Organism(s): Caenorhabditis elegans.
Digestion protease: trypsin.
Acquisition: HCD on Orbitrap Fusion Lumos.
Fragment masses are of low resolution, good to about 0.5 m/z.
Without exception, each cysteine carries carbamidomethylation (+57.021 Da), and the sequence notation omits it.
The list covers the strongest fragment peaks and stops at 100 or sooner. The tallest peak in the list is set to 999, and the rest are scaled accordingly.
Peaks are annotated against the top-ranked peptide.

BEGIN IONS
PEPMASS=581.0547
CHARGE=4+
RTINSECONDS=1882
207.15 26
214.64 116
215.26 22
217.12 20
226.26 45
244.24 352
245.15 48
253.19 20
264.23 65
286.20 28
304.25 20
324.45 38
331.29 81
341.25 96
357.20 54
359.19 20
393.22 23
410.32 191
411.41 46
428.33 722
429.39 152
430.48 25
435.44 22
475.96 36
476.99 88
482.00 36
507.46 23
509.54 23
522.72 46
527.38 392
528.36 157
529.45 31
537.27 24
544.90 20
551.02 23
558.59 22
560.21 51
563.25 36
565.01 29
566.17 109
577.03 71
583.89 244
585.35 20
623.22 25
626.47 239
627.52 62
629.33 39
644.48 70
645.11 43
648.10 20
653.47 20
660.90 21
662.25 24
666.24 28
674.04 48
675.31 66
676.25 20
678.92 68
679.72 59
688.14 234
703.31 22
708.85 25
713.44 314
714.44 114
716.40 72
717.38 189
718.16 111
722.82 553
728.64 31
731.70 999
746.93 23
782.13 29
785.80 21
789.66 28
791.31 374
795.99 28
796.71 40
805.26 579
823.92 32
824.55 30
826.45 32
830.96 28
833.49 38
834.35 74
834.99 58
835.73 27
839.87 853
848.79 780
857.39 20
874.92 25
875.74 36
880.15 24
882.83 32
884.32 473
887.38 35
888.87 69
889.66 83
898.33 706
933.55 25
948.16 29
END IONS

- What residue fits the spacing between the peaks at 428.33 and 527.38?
  The distance between the peaks is 99.05, which fits the residue mass of valine (V), 99.07.

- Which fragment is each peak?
  244.24 = y2 +PK; 331.29 = y3 +S; 428.33 = y4 +P; 214.64 = y4^2; 527.38 = y5 +V; 626.47 = y6 +V; 713.44 = y7 +S; 688.14 = b11^2; 731.70 = b12^2 +S; 805.26 = b13^2 +F; 848.79 = b14^2 +S; 566.17 = b14^3; 898.33 = b15^2 +V; 226.26 = y2-H2O; 410.32 = y4-H2O; 411.41 = y4-H2O isotope; 429.39 = y4 isotope; 627.52 = y6 isotope; 714.44 = y7 isotope

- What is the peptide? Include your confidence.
  1. IREEFPDRIMSSFSVVPSPK [99%]

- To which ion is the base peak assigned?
  The peak at m/z 731.70 belongs to b12^2, i.e. the first 12 residues (IREEFPDRIMSS), charge 2+.

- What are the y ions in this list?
  y2, y3, y4, y5, y6 and y7.

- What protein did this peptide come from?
  Tubulin beta chain (tbb-1, O17921), residues 155 to 174.

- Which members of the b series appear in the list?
  b11, b12, b13, b14 and b15.